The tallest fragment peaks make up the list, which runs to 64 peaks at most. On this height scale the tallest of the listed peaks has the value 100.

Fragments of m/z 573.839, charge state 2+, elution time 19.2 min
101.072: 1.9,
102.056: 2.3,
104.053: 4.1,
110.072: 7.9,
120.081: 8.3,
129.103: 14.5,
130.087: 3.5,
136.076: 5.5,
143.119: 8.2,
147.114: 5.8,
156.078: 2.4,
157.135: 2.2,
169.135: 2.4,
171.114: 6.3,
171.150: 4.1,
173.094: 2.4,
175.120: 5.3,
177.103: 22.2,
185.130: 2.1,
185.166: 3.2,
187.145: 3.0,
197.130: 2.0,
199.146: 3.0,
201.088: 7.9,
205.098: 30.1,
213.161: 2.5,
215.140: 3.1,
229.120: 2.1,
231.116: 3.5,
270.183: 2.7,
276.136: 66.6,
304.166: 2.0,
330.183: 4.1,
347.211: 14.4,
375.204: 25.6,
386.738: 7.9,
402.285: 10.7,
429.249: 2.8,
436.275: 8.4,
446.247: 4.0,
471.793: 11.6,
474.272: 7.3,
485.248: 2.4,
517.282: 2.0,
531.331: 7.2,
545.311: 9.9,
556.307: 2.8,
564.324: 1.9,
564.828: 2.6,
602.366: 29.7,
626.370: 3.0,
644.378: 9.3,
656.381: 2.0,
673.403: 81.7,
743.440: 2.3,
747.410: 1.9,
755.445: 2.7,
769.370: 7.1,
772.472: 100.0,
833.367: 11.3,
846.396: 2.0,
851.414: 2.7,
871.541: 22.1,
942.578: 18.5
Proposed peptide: GFAVVAAEVRK
Assignment confidence: 0.99
Other possibilities: -
Formula: C52H87N15O14 | Calculated mass: 1145.6557 Da | Matched intensity: 83% | Bond coverage: 8 of 10 | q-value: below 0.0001
Identified fragments:
772.472 → y7+
673.403 → y6+
276.136 → b3+
205.098 → b2+
602.366 → y5+
375.204 → b4+
177.103 → a2+
871.541 → y8+
942.578 → y9+
129.103 → y1-H2O+
347.211 → a4+
471.793 → y9++
402.285 → y3+
545.311 → b6+
436.275 → y8++
120.081 → Imm-F
143.119 → internal AV-CO
201.088 → internal AE
386.738 → y7++
474.272 → b5+
531.331 → y4+
171.114 → internal AV
147.114 → y1+
171.150 → internal VV-CO
130.087 → y1-NH3+
199.146 → internal VV
270.183 → internal AVV
755.445 → y7-NH3+
564.828 → precursor-H2O++
173.094 → internal AE-CO
102.056 → Imm-E
229.120 → internal EV
656.381 → y6-NH3+

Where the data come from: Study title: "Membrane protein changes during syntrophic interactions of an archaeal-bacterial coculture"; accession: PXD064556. Organisms in this study: Nitratidesulfovibrio vulgaris str. Hildenborough and Methanococcus maripaludis S2. Conditions of this sample: material: whole cells; medium: CCMA medium, anaerobic, 37 °C; time: stationary phase. Protease for the digest: trypsin. Instrument used: Orbitrap Exploris 480. Fragmentation used: HCD.